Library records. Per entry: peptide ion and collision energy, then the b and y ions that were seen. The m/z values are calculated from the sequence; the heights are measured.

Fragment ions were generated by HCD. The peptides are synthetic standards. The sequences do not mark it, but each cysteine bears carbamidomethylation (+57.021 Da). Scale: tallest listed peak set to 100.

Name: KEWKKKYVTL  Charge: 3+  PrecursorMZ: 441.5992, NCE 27
132.102[77] [y1] 233.150[41] [y2] 258.145[5] [b2] 350.711[2] [b5++] 376.239[2] [y6++]
444.224[6] [b3] 496.290[8] [b7++] 533.326[9] [y8++] 545.824[53] [b8++] 572.319[9] [b4]
596.348[100] [b9++] 597.848[17] [y9++] 623.376[4] [y5] 700.414[3] [b5] 751.471[5] [y6]
828.509[2] [b6]

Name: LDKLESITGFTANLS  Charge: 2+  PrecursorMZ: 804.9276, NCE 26
106.050[1] [y1] 219.134[38] [y2] 229.118[3] [b2] 333.177[17] [y3] 357.213[13] [b3]
404.214[9] [y4] 470.297[17] [b4] 505.262[20] [y5] 552.800[2] [b10++] 599.340[45] [b5]
603.324[13] [b11++] 638.843[12] [b12++] 652.330[9] [y6] 686.372[23] [b6] 695.864[55] [b13++]
709.352[8] [y7] 748.386[7] [y14++] 752.406[100] [b14++] 799.456[55] [b7] 810.399[32] [y8]
900.504[26] [b8] 923.483[5] [y9] 957.525[9] [b9] 1010.515[6] [y10] 1104.594[33] [b10]
1205.641[17] [b11] 1276.678[20] [b12] 1390.721[28] [b13]

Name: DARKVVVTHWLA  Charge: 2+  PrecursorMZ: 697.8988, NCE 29
187.071[1] [b2] 203.139[6] [y2] 389.218[4] [y3] 471.267[1] [b4] 503.793[62] [b9++]
526.277[7] [y4] 570.336[3] [b5] 596.833[100] [b10++] 627.325[3] [y5] 640.385[13] [y11++]
653.375[66] [b11++] 669.404[5] [b6] 726.393[2] [y6] 768.473[9] [b7] 869.520[7] [b8]
1006.579[18] [b9]

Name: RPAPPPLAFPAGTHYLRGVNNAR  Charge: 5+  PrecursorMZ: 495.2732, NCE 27
175.119[1] [y1] 211.629[4] [b4++] 246.156[4] [y2] 254.161[2] [b2] 260.156[43] [b5++]
308.682[29] [b6++] 365.224[6] [b7++] 400.551[1] [y10+++] 400.742[5] [b8++] 422.251[45] [b4]
434.234[1] [y11+++] 450.262[1] [y8++] 453.241[2] [y12+++] 474.277[2] [b9++] 476.920[4] [y13+++]
509.271[100] [y14+++] 519.304[7] [b5] 531.794[3] [y9++] 558.294[18] [y15+++] 581.973[5] [y16+++]
600.323[4] [y10++] 619.667[2] [y17+++] 630.332[1] [y6] 650.847[1] [y11++] 652.018[9] [y18+++]
679.358[13] [y12++] 684.369[2] [y19+++] 714.876[15] [y13++] 729.441[4] [b7] 763.403[53] [y14++]
800.478[9] [b8] 836.937[6] [y15++] 872.456[9] [y16++] 928.998[2] [y17++] 947.546[1] [b9]

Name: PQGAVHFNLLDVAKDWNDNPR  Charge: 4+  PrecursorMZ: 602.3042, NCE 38
175.119[29] [y1] 226.119[40] [b2] 272.172[34] [y2] 283.140[10] [b3] 295.656[41] [b6++]
354.177[27] [b4] 369.190[23] [b7++] 386.215[58] [y3] 426.212[51] [b8++] 453.246[29] [b5]
482.754[14] [b9++] 501.242[21] [y4] 522.747[26] [y8++] 558.265[12] [y9++] 590.305[24] [b6]
596.809[26] [b11++] 607.799[12] [y10++] 615.284[49] [y5] 651.990[6] [y16+++] 665.313[14] [y11++]
721.855[15] [y12++] 778.397[9] [y13++] 801.364[69] [y6] 835.418[8] [y14++] 851.416[11] [b8]
908.952[9] [y15++] 916.391[100] [y7] 977.482[6] [y16++] 1044.486[33] [y8] 1077.584[5] [b10]
1115.523[30] [y9] 1192.611[7] [b11] 1214.591[6] [y10] 1329.618[12] [y11]

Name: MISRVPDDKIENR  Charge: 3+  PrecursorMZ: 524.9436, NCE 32
175.119[10] [y1] 244.636[1] [b4++] 245.132[9] [b2] 266.148[2] [y4++] 289.162[24] [y2]
330.195[19] [y5++] 387.709[46] [y6++] 418.204[42] [y3] 488.265[9] [b4] 493.749[8] [y8++]
521.771[2] [b9++] 531.289[64] [y4] 578.313[5] [b10++] 587.333[10] [b5] 621.333[3] [y10++]
642.834[3] [b11++] 659.383[13] [y5] 664.849[100] [y11++] 721.392[62] [y12++] 774.410[7] [y6]
799.413[56] [b7] 889.437[4] [y7] 914.440[19] [b8] 986.490[6] [y8] 1042.535[4] [b9]
1085.559[3] [y9]

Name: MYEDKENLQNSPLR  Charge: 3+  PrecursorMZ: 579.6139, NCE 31
175.119[20] [y1] 193.132[1] [y3++] 288.203[4] [y2] 295.111[26] [b2] 357.698[1] [y6++]
385.256[41] [y3] 424.154[4] [b3] 455.684[2] [b7++] 472.288[43] [y4] 512.226[3] [b8++]
539.181[4] [b4] 586.331[100] [y5] 599.831[27] [y10++] 657.344[37] [y11++] 667.276[2] [b5]
714.389[69] [y6] 721.865[69] [y12++] 796.318[5] [b6] 803.397[87] [y13++] 827.473[19] [y7]
910.361[13] [b7] 941.516[36] [y8] 1023.445[9] [b8] 1070.559[27] [y9] 1198.654[1] [y10]
1313.681[4] [y11]

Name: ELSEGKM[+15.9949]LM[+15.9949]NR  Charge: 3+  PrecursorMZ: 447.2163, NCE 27
175.119[6] [y1] 243.134[5] [b2] 289.162[7] [y2] 412.710[6] [y6++] 436.197[9] [y3]
441.220[99] [y7++] 505.742[26] [y8++] 549.258[100] [y9++] 605.800[6] [y10++] 696.317[10] [y5]

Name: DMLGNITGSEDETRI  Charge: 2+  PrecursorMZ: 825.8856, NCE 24
132.102[5] [y1] 247.075[24] [b2] 288.203[5] [y2] 360.159[16] [b3] 389.251[4] [y3]
417.180[6] [b4] 531.223[13] [b5] 633.320[7] [y5] 644.307[30] [b6] 702.852[20] [y13++]
745.355[10] [b7] 762.363[8] [y6] 849.395[7] [y7] 906.416[47] [y8] 1007.464[100] [y9]
1120.548[17] [y10] 1234.591[7] [y11] 1291.612[17] [y12] 1404.697[4] [y13]

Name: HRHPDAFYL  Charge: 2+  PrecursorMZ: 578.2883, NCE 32
132.102[7] [y1] 294.167[20] [b2] 295.165[35] [y2] 322.157[58] [b5++] 357.675[86] [b6++]
431.209[100] [b7++] 431.708[29] [y7++] 512.741[26] [b8++] 643.306[23] [b5] 714.343[33] [b6]
725.350[4] [y6] 861.411[67] [b7] 862.409[23] [y7] 1018.510[4] [y8] 1024.475[7] [b8]

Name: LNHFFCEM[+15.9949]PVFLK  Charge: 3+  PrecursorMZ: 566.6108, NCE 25
147.113[9] [y1] 228.134[2] [b2] 260.197[5] [y2] 302.197[16] [y5++] 365.193[7] [b3]
375.715[8] [y6++] 407.265[13] [y3] 410.184[6] [b6++] 440.236[2] [y7++] 474.705[22] [b7++]
506.334[4] [y4] 512.262[8] [b4] 520.251[10] [y8++] 548.223[26] [b8++] 593.785[2] [y9++]
596.749[1] [b9++] 603.386[100] [y5] 646.284[4] [b10++] 659.330[15] [b5] 719.818[2] [b11++]
735.849[3] [y11++] 750.422[19] [y6] 776.360[1] [b12++] 792.871[5] [y12++] 819.361[10] [b6]
879.464[11] [y7] 948.403[20] [b7] 1039.495[3] [y8] 1095.439[8] [b8]

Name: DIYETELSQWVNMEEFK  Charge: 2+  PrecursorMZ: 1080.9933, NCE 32
147.113[14] [y1] 229.118[36] [b2] 294.181[39] [y2] 392.182[31] [b3] 423.224[16] [y3]
521.224[26] [b4] 552.266[30] [y4] 622.272[18] [b5] 683.307[33] [y5] 751.314[18] [b6]
797.350[88] [y6] 864.399[11] [b7] 896.418[58] [y7] 951.431[5] [b8] 1082.498[68] [y8]
1210.556[26] [y9] 1265.568[5] [b10] 1297.588[100] [y10] 1410.672[41] [y11] 1539.715[24] [y12]
1640.762[24] [y13] 1769.805[13] [y14]